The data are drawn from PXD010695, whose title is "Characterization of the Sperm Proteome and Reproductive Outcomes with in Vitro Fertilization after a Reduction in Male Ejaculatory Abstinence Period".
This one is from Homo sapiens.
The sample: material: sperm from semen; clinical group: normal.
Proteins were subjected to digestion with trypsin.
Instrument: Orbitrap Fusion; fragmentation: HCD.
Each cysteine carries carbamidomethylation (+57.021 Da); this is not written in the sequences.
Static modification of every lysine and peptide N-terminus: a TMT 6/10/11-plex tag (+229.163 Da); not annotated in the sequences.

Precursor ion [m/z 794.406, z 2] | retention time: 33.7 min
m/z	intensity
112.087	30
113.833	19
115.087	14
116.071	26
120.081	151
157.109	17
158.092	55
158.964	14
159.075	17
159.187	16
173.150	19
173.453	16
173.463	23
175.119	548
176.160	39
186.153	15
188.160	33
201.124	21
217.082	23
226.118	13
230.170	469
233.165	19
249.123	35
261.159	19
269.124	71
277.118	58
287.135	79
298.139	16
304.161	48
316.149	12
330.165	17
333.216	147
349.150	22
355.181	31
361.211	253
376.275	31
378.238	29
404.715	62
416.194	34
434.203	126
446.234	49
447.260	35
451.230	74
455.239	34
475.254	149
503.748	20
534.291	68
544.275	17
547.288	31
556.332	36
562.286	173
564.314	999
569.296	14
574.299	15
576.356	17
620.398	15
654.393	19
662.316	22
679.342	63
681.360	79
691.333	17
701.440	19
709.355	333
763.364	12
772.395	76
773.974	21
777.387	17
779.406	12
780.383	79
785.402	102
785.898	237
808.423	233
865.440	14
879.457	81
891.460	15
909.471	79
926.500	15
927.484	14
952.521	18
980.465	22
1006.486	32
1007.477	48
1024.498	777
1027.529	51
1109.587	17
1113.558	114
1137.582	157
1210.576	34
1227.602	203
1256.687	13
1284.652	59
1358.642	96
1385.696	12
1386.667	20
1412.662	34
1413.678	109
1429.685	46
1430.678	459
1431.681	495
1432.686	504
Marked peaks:
  112.087 Imm-R-NH3
  120.081 Imm-F
  157.109 y1-H2O
  158.092 y1-NH3
  175.119 y1
  201.124 int VT
  217.082 int TD
  230.170 cleaved tag
  233.165 int IF-CO
  249.123 int FE-CO
  261.159 int IF
  277.118 int FE
  287.135 y2-NH3
  298.139 int VTD-H2O
  304.161 y2
  316.149 int VTD
  330.165 int TDI
  333.216 a1
  349.150 int NSF
  361.211 b1
  434.203 y3-NH3
  447.260 a2
  451.230 y3
  475.254 b2
  534.291 a3
  544.275 b3-H2O
  547.288 y4-NH3
  562.286 b3
  564.314 y4
  662.316 y5-NH3
  679.342 y5
  681.360 a4
  709.355 b4
  763.364 y6-NH3
  780.383 y6
  785.402 precursor-H2O 2+
  785.898 precursor-NH3 2+
  808.423 b5
  879.457 y7
  891.460 b6-H2O
  909.471 b6
  1006.486 b7-H2O
  1007.477 b7-NH3
  1024.498 b7
  1109.587 a8
  1113.558 y9
  1137.582 b8
  1210.576 y10-NH3
  1227.602 y10
  1284.652 b9
Putative peptide: MNSFVTDIFER (secure)
Mods: only the fixed ones
Calculated monoisotopic mass: 1586.7966 Da
Share of listed intensity explained: 70%
Protein match: Histone H2B type 1-A (H2BC1, Q96A08)
Taxon: Homo sapiens
Neutral mass: 1586.797 Da
Specificity: one end was not made by the enzyme
Order taken from the database: none